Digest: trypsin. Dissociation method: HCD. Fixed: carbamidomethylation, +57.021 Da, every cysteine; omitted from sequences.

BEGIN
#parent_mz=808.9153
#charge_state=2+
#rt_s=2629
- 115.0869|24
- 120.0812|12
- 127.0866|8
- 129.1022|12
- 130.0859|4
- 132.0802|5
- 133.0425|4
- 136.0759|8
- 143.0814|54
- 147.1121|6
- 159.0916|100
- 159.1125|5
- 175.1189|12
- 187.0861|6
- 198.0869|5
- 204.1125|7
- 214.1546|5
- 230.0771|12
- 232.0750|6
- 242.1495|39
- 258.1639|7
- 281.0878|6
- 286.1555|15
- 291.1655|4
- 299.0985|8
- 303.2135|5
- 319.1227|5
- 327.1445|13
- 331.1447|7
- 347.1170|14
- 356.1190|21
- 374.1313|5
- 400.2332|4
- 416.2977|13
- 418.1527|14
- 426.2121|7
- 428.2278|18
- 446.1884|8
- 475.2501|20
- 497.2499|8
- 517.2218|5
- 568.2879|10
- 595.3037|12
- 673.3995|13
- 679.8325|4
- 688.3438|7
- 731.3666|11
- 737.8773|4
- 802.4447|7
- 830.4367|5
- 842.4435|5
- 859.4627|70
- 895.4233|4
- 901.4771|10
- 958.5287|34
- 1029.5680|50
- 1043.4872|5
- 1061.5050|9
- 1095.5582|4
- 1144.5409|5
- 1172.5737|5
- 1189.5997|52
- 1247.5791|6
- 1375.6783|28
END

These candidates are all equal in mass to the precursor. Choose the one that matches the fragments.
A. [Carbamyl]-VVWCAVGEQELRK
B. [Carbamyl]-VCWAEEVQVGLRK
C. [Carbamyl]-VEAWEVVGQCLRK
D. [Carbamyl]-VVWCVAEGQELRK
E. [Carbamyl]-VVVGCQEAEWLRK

Candidate A, [Carbamyl]-VVWCAVGEQELRK.

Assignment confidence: 0.99
Fragment ions: 147.1121 y1+ +K; 303.2135 y2+ +R; 416.2977 y3+ +L; 673.3995 y5+ +QE; 802.4447 y6+ +E; 859.4627 y7+ +G; 958.5287 y8+ +V; 1029.5680 y9+ +A; 1189.5997 y10+ +C; 595.3037 y10++; 1375.6783 y11+ +W; 688.3438 y11++; 737.8773 y12++ +V; 143.0814 b1+ +[Carbamyl]-V; 242.1495 b2+ +V; 428.2278 b3+ +W; 129.1022 y1-H2O+; 130.0859 y1-NH3+; 842.4435 y7-NH3+; 1172.5737 y10-NH3+; 679.8325 y11-NH3++; 115.0869 a1+; 214.1546 a2+; 400.2332 a3+; 232.0750 internal-CA; 286.1555 internal-VW; 319.1227 internal-WC-CO; 331.1447 internal-CAV; 347.1170 internal-WC; 418.1527 internal-WCA; 446.1884 internal-VWC; 517.2218 internal-VWCA; 133.0425 immonium C(cam); 159.0916 immonium W